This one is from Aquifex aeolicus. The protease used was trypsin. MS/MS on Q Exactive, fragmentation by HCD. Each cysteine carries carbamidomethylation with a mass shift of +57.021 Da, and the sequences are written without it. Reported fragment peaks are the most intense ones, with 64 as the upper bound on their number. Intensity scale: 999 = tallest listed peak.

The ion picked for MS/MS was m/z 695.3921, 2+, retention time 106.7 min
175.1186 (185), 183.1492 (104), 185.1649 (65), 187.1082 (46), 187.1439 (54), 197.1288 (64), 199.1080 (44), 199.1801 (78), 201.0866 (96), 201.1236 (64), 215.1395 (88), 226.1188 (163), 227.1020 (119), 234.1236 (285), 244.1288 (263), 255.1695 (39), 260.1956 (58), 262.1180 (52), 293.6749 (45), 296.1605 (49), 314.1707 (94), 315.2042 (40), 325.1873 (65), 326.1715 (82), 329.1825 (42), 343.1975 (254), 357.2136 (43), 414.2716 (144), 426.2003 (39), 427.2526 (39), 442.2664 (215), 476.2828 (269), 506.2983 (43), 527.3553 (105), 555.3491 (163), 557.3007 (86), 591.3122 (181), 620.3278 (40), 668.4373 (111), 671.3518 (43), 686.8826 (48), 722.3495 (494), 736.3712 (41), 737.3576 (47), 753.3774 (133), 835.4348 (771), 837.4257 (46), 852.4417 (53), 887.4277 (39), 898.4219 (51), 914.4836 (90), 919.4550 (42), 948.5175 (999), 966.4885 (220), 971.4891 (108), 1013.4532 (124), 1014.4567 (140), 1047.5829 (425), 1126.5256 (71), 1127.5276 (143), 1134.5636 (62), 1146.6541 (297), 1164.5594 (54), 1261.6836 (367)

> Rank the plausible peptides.
1) KDVVILMDSLTR (prob. 99%)

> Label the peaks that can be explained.
y1 (175.1186), int. LT-CO (187.1439), int. LT-H2O (197.1288), int. SL (201.1236), int. LT (215.1395), b2-H2O (226.1188), b2-NH3 (227.1020), b2 (244.1288), int. DVV (314.1707), a3 (315.2042), b3-H2O (325.1873), b3-NH3 (326.1715), b3 (343.1975), a4 (414.2716), int. DVVI (427.2526), b4 (442.2664), y4 (476.2828), a5 (527.3553), b5 (555.3491), y5 (591.3122), b6 (668.4373), p-NH3^2 (686.8826), y6 (722.3495), y7 (835.4348), y8 (948.5175), y9 (1047.5829), y10 (1146.6541), y11 (1261.6836)

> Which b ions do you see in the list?
b2, b3, b4, b5 and b6.

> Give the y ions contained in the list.
y1, y4, y5, y6, y7, y8, y9, y10 and y11.

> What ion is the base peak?
It is y8 at m/z 948.5175: the last 8 residues (ILMDSLTR), charge 1+.